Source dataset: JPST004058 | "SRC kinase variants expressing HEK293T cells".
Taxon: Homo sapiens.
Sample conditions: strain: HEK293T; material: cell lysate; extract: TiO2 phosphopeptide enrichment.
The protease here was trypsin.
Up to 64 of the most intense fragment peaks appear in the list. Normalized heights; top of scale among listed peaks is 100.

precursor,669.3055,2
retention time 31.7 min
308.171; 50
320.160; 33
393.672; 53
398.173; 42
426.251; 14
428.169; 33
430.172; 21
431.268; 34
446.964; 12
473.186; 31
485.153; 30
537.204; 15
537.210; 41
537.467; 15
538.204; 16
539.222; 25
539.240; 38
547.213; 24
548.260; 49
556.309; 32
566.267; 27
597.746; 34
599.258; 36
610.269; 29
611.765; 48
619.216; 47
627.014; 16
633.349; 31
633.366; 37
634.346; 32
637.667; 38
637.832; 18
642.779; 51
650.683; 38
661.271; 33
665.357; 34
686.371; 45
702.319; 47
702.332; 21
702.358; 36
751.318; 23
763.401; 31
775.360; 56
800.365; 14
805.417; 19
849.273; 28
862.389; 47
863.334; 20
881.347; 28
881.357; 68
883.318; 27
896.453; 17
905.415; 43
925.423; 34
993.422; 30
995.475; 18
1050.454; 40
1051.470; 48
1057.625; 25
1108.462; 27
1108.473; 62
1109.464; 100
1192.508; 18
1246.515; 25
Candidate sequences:
1) TKDIEDVFY(ph)K [90%]
Mods: phosphorylation on Y9
Calculated monoisotopic mass: 1336.5952 Da
Intensity explained: 9%
Bonds covered: 5 of 9
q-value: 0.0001
Measured neutral mass: 1336.596 Da
Interpreted peaks: 537.210 is y3, 610.269 is y9-17^2+, 702.332 is b6, 751.318 is y5, 863.334 is y6-17, 993.422 is y7, 1108.462 is y8